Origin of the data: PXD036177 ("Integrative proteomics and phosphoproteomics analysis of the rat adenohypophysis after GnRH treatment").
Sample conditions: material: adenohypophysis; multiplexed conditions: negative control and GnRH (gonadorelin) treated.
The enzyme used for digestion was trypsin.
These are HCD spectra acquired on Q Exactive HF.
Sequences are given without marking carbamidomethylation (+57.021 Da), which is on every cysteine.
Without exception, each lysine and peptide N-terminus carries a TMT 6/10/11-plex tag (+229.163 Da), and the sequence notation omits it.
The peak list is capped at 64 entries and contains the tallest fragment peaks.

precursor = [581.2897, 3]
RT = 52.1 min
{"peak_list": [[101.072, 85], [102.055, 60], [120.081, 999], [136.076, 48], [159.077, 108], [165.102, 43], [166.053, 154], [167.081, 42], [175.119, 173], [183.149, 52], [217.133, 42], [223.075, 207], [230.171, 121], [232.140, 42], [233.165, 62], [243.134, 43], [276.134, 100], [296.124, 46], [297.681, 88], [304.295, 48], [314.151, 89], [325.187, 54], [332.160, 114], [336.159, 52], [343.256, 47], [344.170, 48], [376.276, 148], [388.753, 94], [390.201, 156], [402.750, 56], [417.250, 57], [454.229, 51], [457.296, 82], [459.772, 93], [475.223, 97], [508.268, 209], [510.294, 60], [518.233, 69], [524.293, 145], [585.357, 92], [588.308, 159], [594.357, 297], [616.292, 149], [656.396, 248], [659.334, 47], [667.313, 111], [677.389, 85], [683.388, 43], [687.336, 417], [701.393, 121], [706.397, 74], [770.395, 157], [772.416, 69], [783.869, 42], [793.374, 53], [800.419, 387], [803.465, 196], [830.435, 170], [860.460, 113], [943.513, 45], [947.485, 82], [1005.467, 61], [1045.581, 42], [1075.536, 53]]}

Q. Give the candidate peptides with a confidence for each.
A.
  CPEALFQPSFLGM(ox) (high, 99%)

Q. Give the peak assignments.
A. immonium Q (101.07), immonium E (102.06), immonium F (120.08), y2-CH4SO (159.08), y1 (166.05), y2 (223.08), cleaved tag (230.17), int. PSF-H2O (314.15), int. PSF (332.16), y3 (336.16), b1 (390.20), a3 (588.31), b3 (616.29), y6 (667.31), b4 (687.34), b5 (800.42), b6 (947.49), b7 (1075.54)

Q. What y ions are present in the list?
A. y1, y2, y3 and y6.